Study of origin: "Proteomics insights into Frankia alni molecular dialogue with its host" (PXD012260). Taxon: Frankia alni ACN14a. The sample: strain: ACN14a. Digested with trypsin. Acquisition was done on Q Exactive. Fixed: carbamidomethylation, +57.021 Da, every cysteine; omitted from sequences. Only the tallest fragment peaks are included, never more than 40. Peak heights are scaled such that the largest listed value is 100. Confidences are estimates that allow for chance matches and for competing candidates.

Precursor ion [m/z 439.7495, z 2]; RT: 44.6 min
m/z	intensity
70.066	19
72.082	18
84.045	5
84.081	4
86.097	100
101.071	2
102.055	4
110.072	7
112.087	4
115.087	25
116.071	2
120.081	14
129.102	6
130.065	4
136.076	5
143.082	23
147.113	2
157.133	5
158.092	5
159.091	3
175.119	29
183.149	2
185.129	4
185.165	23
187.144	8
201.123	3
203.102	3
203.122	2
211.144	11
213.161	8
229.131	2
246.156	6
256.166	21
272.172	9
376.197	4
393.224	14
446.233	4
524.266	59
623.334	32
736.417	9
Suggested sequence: AALVMFAR, 99%
Elemental formula: C40H67N11O9S | Calculated monoisotopic mass: 877.4844 Da | Precursor error: +0.1 ppm | Cleavages seen: 6 of 7 | Protein: Uncharacterized protein (FRAAL6294, Q0RCB0) | Residues whose order the peaks leave open: none
Annotated peaks:
70.066	19	unassigned
72.082	18	imm V
84.045	5	unassigned
84.081	4	unassigned
86.097	100	imm L/I
101.071	2	unassigned
102.055	4	unassigned
110.072	7	unassigned
112.087	4	imm R-NH3
115.087	25	a2
116.071	2	unassigned
120.081	14	imm F
129.102	6	unassigned
130.065	4	unassigned
136.076	5	unassigned
143.082	23	b2
147.113	2	unassigned
157.133	5	AL-CO internal
158.092	5	y1-NH3
159.091	3	unassigned
175.119	29	y1
183.149	2	unassigned
185.129	4	AL internal
185.165	23	LV-CO internal
187.144	8	unassigned
201.123	3	unassigned
203.102	3	unassigned
203.122	2	unassigned
211.144	11	unassigned
213.161	8	LV internal
229.131	2	y2-NH3
246.156	6	y2
256.166	21	b3
272.172	9	unassigned
376.197	4	y3-NH3
393.224	14	y3
446.233	4	unassigned
524.266	59	y4
623.334	32	y5
736.417	9	y6